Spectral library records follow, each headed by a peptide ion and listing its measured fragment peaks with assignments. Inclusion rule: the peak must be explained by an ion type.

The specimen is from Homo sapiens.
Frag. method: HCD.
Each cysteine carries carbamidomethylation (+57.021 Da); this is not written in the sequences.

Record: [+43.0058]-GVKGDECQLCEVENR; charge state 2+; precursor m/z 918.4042
[175.12, 0.32] [y1]
[200.10, 0.09] [b2]
[228.17, 0.13] [int. VK]
[242.15, 0.20] [int. QL]
[272.13, 0.08] [y2-17]
[289.16, 0.53] [y2]
[301.15, 0.11] [int. KGD]
[367.21, 0.05] [b4-18]
[368.19, 0.05] [b4-17]
[385.22, 0.07] [b4]
[418.20, 0.38] [y3]
[430.19, 0.06] [int. KGDE]
[500.24, 0.16] [b5]
[517.27, 0.28] [y4]
[629.28, 0.03] [b6]
[646.31, 0.21] [y5]
[789.32, 0.08] [b7]
[806.34, 0.57] [y6]
[810.34, 0.10] [y13-17^2]
[818.85, 0.78] [y13^2]
[868.39, 0.12] [y14^2]
[909.39, 0.06] [precursor-18^2]
[909.89, 0.45] [precursor-17^2]
[1047.48, 0.22] [y8]
[1207.52, 0.34] [y9]
[1318.55, 0.06] [y10-18]
[1336.56, 0.34] [y10]
[1451.58, 0.22] [y11]
[1491.58, 0.08] [y12-17]
[1508.61, 1.00] [y12]
Certainty: 99%